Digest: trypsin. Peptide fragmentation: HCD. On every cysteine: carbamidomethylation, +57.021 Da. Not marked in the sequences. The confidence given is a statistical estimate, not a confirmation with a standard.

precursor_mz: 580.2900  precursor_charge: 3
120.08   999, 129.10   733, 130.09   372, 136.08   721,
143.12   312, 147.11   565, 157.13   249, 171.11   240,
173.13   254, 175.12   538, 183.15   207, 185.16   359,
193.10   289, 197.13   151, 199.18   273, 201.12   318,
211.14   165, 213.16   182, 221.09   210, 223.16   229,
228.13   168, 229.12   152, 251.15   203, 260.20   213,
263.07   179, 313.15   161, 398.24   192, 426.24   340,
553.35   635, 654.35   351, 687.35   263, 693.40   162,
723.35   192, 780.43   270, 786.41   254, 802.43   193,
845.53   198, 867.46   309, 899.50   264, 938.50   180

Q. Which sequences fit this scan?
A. PTGGIIDM(ox)ASSTFQGIK (prob. 99%)

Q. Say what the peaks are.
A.
imm. F 120.08
y1-H2O 129.10
y1-NH3 130.09
y1 147.11
a2 171.11
a3 228.13
y2 260.20
b4 313.15
a5 398.24
b5 426.24
b7 654.35
y6 693.40
y7 780.43
y8 867.46
y9 938.50

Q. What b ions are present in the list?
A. b4, b5 and b7.